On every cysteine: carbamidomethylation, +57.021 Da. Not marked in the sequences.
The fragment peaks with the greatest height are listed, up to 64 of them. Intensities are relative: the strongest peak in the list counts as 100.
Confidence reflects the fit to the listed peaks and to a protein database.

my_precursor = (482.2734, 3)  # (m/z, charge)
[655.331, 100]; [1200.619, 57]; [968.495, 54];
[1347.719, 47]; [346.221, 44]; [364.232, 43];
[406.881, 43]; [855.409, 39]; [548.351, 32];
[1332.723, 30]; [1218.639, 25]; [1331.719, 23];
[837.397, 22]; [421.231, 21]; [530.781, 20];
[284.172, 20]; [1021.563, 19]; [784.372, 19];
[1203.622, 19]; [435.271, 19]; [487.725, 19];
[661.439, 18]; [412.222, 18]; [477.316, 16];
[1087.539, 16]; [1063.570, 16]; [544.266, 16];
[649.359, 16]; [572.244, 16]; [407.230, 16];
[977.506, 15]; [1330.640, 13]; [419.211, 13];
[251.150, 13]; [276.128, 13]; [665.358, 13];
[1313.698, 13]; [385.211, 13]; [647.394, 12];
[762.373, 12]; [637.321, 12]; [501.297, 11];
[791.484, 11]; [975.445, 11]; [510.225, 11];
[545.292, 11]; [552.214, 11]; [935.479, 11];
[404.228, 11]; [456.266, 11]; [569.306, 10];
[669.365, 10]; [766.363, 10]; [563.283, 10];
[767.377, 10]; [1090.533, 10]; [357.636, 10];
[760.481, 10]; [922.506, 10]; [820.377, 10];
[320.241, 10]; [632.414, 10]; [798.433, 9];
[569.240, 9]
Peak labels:
251.15	LH internal
284.17	y2
346.22	b3-H2O
364.23	b3
406.88	y10 3+
421.23	y3
435.27	HLLA internal
477.32	b4
637.32	y5-H2O
655.33	y5
661.44	b6
766.36	y6-H2O
784.37	y6
837.40	y7-H2O
855.41	y7
968.50	y8
1063.57	y9-H2O
1200.62	y10-H2O
1218.64	y10
1313.70	y11-H2O
1331.72	y11
1332.72	y11 13C
Best match: ILHLLAESFHHK
How sure: 99%
Also possible: nothing close
Modifications: none
Molecular formula: C68H105N19O16
Precursor mass error: -0.2 ppm
Explained intensity: 53%
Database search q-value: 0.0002
Species: Mus musculus

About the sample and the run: The sample comes from Mus musculus. Protein digestion was performed with trypsin. Mass spectrometer used: timsTOF Pro. The software merged each recognised isotope cluster into one peak at charge 1.